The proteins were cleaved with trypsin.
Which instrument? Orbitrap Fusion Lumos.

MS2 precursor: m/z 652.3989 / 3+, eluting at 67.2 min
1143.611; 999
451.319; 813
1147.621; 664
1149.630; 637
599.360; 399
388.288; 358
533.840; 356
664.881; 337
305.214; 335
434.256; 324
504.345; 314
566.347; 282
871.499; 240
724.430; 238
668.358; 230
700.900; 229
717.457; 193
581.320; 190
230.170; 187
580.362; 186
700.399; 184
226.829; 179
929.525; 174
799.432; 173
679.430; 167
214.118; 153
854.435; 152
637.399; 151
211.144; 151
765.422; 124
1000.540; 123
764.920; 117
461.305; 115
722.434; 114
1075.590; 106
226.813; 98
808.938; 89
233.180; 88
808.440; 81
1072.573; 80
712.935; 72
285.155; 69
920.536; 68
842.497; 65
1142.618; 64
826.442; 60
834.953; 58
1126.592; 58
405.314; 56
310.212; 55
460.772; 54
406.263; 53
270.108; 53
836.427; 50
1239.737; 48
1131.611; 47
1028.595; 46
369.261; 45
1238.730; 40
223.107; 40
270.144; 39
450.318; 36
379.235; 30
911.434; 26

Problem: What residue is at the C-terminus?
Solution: The residue is lysine (K).

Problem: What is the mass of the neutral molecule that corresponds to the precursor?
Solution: Multiplying (m/z − 1.00728) by 3 gives a neutral mass of 1954.175 Da.

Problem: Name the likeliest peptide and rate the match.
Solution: NVAK[TMTpro]PLVSYIDK[TMTpro], 99%

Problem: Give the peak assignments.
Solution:
- y1, 451.319
- y2, 566.347
- y3, 679.430
- y4, 842.497
- y5, 929.525
- y6, 1028.595
- y8, 1238.730
- b2, 214.118
- b3, 285.155
- b4, 717.457
- cleaved tag, 305.214
- y8 isotope, 1239.737

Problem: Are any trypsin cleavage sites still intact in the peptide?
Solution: It has none.

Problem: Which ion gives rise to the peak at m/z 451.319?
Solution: m/z 451.319 is labelled y1, which refers to the last residue (K), charge 1+.